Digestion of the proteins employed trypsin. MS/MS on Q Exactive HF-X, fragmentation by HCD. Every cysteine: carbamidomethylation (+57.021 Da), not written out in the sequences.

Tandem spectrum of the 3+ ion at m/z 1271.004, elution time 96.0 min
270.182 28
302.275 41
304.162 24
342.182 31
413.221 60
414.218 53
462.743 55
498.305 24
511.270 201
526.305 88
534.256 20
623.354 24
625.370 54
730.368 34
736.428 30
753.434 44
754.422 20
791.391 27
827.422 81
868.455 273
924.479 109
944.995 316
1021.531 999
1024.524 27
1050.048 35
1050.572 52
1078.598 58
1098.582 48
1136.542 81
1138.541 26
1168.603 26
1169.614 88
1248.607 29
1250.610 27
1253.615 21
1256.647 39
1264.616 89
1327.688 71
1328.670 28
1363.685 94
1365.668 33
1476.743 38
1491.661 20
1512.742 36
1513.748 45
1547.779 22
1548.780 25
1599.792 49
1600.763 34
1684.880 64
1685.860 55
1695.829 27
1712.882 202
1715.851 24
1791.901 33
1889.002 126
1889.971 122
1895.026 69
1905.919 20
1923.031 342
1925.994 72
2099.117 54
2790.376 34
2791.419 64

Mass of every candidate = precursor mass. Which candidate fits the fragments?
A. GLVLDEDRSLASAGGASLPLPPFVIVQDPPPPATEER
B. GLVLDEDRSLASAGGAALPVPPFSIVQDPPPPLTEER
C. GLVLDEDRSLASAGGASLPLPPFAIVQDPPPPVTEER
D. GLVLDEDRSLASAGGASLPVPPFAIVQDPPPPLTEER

Answer: C
In terms of matched b and y ions, the counts are 17 for A, 8 for B, 28 for C and 12 for D.

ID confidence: 0.99
Peak annotations: y2 at 304.16, y4 at 534.26, y6 at 730.37, y7 at 827.42, y7^2 at 414.22, y8 at 924.48, y8^2 at 462.74, y9 at 1021.53, y9^2 at 511.27, y10 at 1136.54, y11 at 1264.62, y12 at 1363.69, y13 at 1476.74, y14 at 1547.78, y16 at 1791.90, y17 at 1889.00, y17^2 at 945.00, y19 at 2099.12, y19^2 at 1050.05, b3 at 270.18, b10 at 1098.58, b11 at 1169.61, b12 at 1256.65, b13 at 1327.69, b16 at 1512.74, b17 at 1599.79, b18 at 1712.88, b20 at 1923.03, b17-H2O^2 at 791.39, b18-NH3 at 1695.83, a18 at 1684.88, a20 at 1895.03, PPF internal at 342.18, PPFA internal at 413.22, PPFAI internal at 526.31, PLPPFA internal at 623.35, PPFAIV internal at 625.37, b16 M+1 at 1513.75, y14 M+1 at 1548.78